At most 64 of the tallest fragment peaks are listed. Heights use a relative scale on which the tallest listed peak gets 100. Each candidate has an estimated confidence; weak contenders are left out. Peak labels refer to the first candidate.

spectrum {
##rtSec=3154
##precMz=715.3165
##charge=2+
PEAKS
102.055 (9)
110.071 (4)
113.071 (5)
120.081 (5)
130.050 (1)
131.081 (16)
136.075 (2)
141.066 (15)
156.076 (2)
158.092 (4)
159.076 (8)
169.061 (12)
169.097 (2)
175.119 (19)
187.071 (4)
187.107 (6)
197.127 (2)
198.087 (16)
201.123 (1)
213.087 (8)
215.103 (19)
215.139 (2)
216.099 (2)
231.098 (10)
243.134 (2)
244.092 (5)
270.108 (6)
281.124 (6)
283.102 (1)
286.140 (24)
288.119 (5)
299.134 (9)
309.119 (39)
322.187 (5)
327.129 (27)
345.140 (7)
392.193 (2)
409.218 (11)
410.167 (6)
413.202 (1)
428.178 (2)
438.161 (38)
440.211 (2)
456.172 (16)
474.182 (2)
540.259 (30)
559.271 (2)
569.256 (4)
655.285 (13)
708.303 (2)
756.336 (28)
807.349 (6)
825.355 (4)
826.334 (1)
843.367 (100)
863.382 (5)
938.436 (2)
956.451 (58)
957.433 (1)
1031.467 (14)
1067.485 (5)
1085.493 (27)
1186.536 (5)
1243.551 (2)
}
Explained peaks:
102.055 a1
120.081 imm. F
158.092 y1-NH3
159.076 a2
169.061 b2-H2O
175.119 y1
187.071 b2
201.123 int(LS)
213.087 int(TE-H2O)
215.139 int(EL-CO)
216.099 a3
231.098 int(TE)
243.134 int(EL)
244.092 b3
270.108 int(GTE-H2O)
288.119 int(GTE)
322.187 y2
327.129 b4-H2O
345.140 b4
392.193 y3-NH3
409.218 y3
456.172 b5-H2O
474.182 b5
540.259 y4
569.256 b6-H2O
655.285 y5
756.336 y6
825.355 y7-H2O
826.334 y7-NH3
843.367 y7
938.436 y8-H2O
956.451 y8
1067.485 y9-H2O
1085.493 y9
1186.536 y10
1243.551 y11
Leading candidate: EGGTELSTDMSFR
Reliability: almost certain
Theoretical neutral mass: 1428.6191 Da
Explained intensity: 64%
Bonds covered: 11 of 12
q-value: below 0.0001
Measured neutral mass: 1428.618 Da

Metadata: This sample is of Microbacterium sp. origin. Sample conditions: strain: HG3. Digested with trypsin. MS used: Q Exactive HF.